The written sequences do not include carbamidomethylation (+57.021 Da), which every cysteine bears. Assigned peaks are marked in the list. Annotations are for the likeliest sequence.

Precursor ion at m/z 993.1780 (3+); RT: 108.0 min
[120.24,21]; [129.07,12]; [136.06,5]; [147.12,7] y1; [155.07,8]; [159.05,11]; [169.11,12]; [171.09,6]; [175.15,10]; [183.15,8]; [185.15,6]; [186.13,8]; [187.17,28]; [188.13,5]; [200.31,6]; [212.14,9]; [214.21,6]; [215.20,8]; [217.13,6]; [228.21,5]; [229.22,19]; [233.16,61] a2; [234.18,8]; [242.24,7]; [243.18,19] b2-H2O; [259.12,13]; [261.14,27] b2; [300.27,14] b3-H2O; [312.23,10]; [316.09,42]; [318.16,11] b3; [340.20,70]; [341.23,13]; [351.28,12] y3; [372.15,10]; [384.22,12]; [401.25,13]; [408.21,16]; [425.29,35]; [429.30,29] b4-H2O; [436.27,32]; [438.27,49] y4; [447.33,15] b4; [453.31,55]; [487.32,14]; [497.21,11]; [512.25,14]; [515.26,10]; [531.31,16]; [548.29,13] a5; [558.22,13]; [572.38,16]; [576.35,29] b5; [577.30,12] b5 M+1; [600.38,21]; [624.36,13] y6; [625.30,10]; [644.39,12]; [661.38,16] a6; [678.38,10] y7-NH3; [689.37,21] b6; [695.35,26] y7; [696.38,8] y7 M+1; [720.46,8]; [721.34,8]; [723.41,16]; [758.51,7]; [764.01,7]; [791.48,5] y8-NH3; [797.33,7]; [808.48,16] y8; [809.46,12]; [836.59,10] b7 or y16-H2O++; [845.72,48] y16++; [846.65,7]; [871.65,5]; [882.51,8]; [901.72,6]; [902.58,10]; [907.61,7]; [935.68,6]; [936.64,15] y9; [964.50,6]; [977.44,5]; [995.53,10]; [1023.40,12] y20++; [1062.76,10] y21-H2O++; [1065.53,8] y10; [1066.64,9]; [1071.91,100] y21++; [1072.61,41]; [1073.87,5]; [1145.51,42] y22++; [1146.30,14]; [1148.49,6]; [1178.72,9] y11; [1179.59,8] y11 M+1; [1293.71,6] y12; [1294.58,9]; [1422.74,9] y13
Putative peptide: FIGEEIFPGGQLPAVEDIEKLAADSGFK [very strong]
Modified residues: none
Error: +0.0 ppm
Intensity explained: 44%
Cleavages seen: 19 of 27
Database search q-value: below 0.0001
From protein: Methoxy mycolic acid synthase 1 (MSMEG_0913, A0QQX8)
Position in protein: 197-224
Protein's organism: Mycolicibacterium smegmatis
Stretches of unproven order: F1-I2, G9-L12, P13-V15, A23-D24, G26-F27

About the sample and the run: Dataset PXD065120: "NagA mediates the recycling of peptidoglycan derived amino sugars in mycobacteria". Species: Mycolicibacterium smegmatis. Experimental condition: material: whole cells; medium: Middlebrook 7H9; time: mid-exponential phase (OD600 0.8); genotype: wild type. Peptides were produced with trypsin as the protease. Acquisition instrument: Orbitrap Fusion. Low-resolution MS/MS; allow 0.5 m/z on fragment masses.